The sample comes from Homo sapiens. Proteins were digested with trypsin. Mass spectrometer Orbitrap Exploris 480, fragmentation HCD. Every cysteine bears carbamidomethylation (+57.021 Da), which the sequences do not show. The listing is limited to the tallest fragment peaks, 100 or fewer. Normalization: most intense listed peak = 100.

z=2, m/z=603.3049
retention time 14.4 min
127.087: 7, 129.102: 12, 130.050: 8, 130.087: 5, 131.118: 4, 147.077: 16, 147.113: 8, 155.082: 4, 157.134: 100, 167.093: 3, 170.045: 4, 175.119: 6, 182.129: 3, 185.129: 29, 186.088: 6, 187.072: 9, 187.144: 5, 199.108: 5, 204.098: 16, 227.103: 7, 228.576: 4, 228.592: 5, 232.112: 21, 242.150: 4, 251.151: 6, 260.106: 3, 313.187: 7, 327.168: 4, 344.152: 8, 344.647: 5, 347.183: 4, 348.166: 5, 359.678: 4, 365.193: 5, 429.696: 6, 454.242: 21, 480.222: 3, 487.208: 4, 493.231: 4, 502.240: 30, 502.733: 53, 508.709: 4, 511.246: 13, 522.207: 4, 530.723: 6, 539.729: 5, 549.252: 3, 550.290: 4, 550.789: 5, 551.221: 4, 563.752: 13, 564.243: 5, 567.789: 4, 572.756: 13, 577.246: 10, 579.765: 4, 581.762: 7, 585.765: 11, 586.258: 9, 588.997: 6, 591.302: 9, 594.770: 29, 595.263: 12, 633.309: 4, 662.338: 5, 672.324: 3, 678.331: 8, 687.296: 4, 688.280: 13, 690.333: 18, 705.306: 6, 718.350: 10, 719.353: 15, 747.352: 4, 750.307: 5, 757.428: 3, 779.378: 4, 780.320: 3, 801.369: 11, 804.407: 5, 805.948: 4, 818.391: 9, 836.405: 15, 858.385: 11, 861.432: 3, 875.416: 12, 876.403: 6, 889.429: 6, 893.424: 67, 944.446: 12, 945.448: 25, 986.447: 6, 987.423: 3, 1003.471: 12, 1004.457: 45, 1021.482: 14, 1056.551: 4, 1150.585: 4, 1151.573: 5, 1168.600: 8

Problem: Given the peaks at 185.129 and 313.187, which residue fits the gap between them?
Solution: Observed difference: 128.058. Matching residue: glutamine (Q). Residue mass: 128.059.

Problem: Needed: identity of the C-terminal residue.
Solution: Glutamine, Q.

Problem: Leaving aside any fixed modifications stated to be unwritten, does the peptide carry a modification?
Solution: No, there is none to report.

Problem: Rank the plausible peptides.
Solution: AIQGGTSHHLGQ
Probability correct: 99%
Alternative assignments: none

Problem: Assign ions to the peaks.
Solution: 130.050 y1-NH3, 147.077 y1, 157.134 a2, 185.129 b2, 186.088 y2-H2O, 187.072 y2-NH3, 204.098 y2, 242.150 int IQ, 251.151 int HL, 313.187 b3, 454.242 y4, 502.240 y10-H2O++, 502.733 y10-NH3++, 511.246 y10++, 567.789 y11++, 591.302 y5, 678.331 y6, 779.378 y7, 818.391 y8-H2O, 836.405 y8, 861.432 a9, 875.416 y9-H2O, 876.403 y9-NH3, 889.429 b9, 893.424 y9, 1003.471 y10-H2O, 1004.457 y10-NH3, 1021.482 y10